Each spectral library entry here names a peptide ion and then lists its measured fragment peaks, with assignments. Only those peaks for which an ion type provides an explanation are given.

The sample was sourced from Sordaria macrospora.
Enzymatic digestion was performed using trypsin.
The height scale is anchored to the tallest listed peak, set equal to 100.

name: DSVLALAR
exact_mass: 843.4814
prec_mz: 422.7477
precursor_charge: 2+
mzs: [60.044, 72.081, 86.097, 88.039, 157.133, 158.093, 159.113, 175.071, 175.119, 185.056, 185.128, 185.165, 187.108, 203.066, 213.160, 229.130, 246.155, 274.140, 284.124, 284.197, 298.212, 302.134, 342.212, 359.240, 413.248, 415.221, 430.277, 526.330, 543.361, 642.432]
intensities: [1, 93, 47, 3, 4, 1, 5, 21, 18, 7, 9, 12, 1, 24, 6, 8, 8, 1, 44, 1, 3, 11, 4, 19, 3, 2, 80, 2, 100, 18]
ion: ["imm. S", "imm. V", "imm. L/I", "a1", "int LA-CO", "y1-NH3", "int SV-CO", "a2", "y1", "b2-H2O", "int LA", "int VL-CO", "int SV", "b2", "int VL", "y2-NH3", "y2", "a3", "b3-H2O", "int VLA", "int LAL", "b3", "y3-NH3", "y3", "y4-NH3", "b4", "y4", "y5-NH3", "y5", "y6"]
Confidence in the match: 0.99

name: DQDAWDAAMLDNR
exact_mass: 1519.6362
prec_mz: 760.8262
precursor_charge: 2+
mzs: [159.091, 175.119, 187.070, 216.098, 226.082, 227.066, 244.093, 258.107, 272.135, 289.162, 302.111, 315.129, 341.109, 342.093, 359.120, 373.148, 402.160, 404.187, 413.130, 430.156, 488.176, 517.271, 588.242, 598.222, 599.213, 616.230, 648.312, 719.350, 731.269, 790.388, 888.383, 905.413, 1073.482, 1074.460, 1091.495, 1162.531, 1277.559]
intensities: [11, 7, 2, 2, 6, 12, 38, 2, 4, 48, 5, 2, 5, 23, 62, 6, 2, 11, 18, 24, 4, 18, 2, 2, 2, 8, 32, 40, 2, 65, 3, 100, 2, 2, 90, 27, 44]
ion: ["imm. W", "y1", "int DA", "a2", "b2-H2O", "b2-NH3", "b2", "int DAA", "y2-NH3", "y2", "int WD", "int QDA", "b3-H2O", "b3-NH3", "b3", "int DAW", "a4", "y3", "b4-NH3", "b4", "int DAWD", "y4", "a5", "b5-H2O", "b5-NH3", "b5", "y5", "y6", "b6", "y7", "y8-NH3", "y8", "y9-H2O", "y9-NH3", "y9", "y10", "y11"]
Confidence in the match: 0.99

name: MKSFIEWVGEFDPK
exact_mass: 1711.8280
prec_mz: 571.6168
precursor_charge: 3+
mzs: [120.079, 129.102, 130.086, 147.113, 157.097, 159.077, 159.091, 187.071, 207.114, 226.155, 235.109, 243.134, 244.165, 260.142, 263.102, 286.137, 298.118, 316.129, 334.140, 347.172, 348.191, 359.192, 449.167, 477.233, 494.235, 506.260, 579.331, 607.329, 635.305, 692.324, 718.358, 736.368, 791.401, 894.450, 922.445, 977.463]
intensities: [10, 17, 2, 7, 1, 4, 38, 5, 2, 11, 6, 1, 100, 6, 2, 1, 3, 1, 1, 1, 3, 2, 2, 4, 2, 11, 4, 3, 6, 69, 2, 10, 21, 2, 16, 5]
ion: ["imm. F", "y1-H2O", "y1-NH3", "y1", "int VG", "int GE-CO", "imm. W", "int GE", "int SF-CO", "y2-H2O", "int SF", "int IE", "y2", "b2", "int FD", "int VGE", "int EW-H2O", "int EW", "int GEF", "b3", "int SFI", "y3", "int GEFD", "int SFIE", "b4", "y4", "a5", "b5", "y5", "y6", "b6-H2O", "b6", "y7", "a7", "b7", "y8"]
Confidence in the match: 0.99

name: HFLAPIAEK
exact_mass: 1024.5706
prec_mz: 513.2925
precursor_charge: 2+
mzs: [84.045, 84.081, 101.108, 110.072, 120.081, 129.102, 130.086, 147.113, 183.149, 201.086, 211.143, 233.165, 257.140, 261.160, 276.155, 282.181, 283.658, 285.134, 347.192, 353.218, 380.207, 395.265, 398.218, 411.223, 469.255, 539.320, 557.330, 566.305, 628.365, 651.400, 661.376, 679.392, 741.450, 750.431, 879.466, 888.517]
intensities: [3, 14, 1, 100, 11, 22, 18, 28, 7, 2, 6, 3, 56, 2, 12, 11, 2, 56, 21, 4, 21, 2, 11, 9, 31, 4, 43, 3, 18, 2, 2, 14, 35, 10, 5, 25]
ion: ["imm. E-H2O", "imm. K-NH3", "imm. K", "imm. H", "imm. F", "y1-H2O", "y1-NH3", "y1", "int PI-CO", "int AE", "int PI", "int FL-CO", "a2", "int FL", "y2", "int LAP", "b5++", "b2", "y3", "int APIA", "b3-H2O", "int LAPI", "b3", "int PIAE", "b4", "y5-H2O", "y5", "b5", "y6", "a6", "b6-H2O", "b6", "y7", "b7", "b8", "y8"]
Confidence in the match: 0.99